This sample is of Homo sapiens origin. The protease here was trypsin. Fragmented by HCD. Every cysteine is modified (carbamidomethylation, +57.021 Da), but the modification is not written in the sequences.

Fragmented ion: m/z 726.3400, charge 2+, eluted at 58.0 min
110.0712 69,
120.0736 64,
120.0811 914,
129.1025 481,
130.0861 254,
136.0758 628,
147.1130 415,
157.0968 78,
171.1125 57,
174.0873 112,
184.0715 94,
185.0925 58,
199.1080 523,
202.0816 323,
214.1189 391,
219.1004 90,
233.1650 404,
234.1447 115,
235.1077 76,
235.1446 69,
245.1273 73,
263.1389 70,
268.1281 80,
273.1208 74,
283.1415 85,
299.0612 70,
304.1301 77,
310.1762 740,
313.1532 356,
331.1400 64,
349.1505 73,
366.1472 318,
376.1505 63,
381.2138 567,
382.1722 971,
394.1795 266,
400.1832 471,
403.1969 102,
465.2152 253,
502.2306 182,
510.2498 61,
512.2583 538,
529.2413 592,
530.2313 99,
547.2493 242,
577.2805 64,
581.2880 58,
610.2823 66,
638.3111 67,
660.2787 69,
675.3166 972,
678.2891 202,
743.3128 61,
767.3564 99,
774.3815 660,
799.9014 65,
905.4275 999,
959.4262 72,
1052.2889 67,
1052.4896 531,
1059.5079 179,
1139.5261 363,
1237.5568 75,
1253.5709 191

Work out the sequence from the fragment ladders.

Taking the precursor at m/z 726.3400 with its charge of 2+, we get a neutral mass of 1450.665 Da.

y ions in order from the C-terminus, measured from water plus a proton (19.018):
y1 147.1130: +128.0952 = K
y2 310.1762: +163.0632 = Y
y3 381.2138: +71.0376 = A
y4 512.2583: +131.0445 = M
y5 675.3166: +163.0583 = Y
y6 774.3815: +99.0649 = V
y7 905.4275: +131.0460 = M
y8 1052.4896: +147.0621 = F
y9 1139.5261: +87.0365 = S
y10 1253.5709: +114.0448 = N
How far from the last y ion to MH+? 198.10 = possibly P + T (order not shown)

b ladder as read from the N-terminus, with a proton (1.007) as the base:
b2 199.1080: +198.1007 = possibly P + T (order not shown)
b3 313.1532: +114.0452 = N
b4 400.1832: +87.0300 = S
b5 547.2493: +147.0661 = F
b6 678.2891: +131.0398 = M

Sequence with mass gaps: [198.1007 Da]NSFMVYMAYK.

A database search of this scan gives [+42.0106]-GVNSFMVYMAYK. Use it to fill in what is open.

The gap of 198.1007 is [+42.0106]-GV, calculated 198.100.
The whole peptide comes to 1450.662 Da, against 1450.665 measured.

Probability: 0.99
Fragment assignments: y(1) = 147.1130; y(2) = 310.1762; y(3) = 381.2138; y(4) = 512.2583; y(5) = 675.3166; y(6) = 774.3815; y(7) = 905.4275; y(8) = 1052.4896; y(9) = 1139.5261; y(10) = 1253.5709; b(2) = 199.1080; b(3) = 313.1532; b(4) = 400.1832; b(5) = 547.2493; b(6) = 678.2891; y(1)-H2O = 129.1025; y(1)-NH3 = 130.0861; b(4)-H2O = 382.1722; b(5)-H2O = 529.2413; b(5)-NH3 = 530.2313; b(6)-H2O = 660.2787; a(2) = 171.1125; internal NS-CO = 174.0873; internal NS-H2O = 184.0715; internal NS = 202.0816; internal VN = 214.1189; internal SF = 235.1077; internal VY-CO = 235.1446; internal VY = 263.1389; internal NSF-H2O = 331.1400; internal NSF = 349.1505; internal SFM = 366.1472; internal MVY = 394.1795; internal SFMV = 465.2152; imm F = 120.0811; imm Y = 136.0758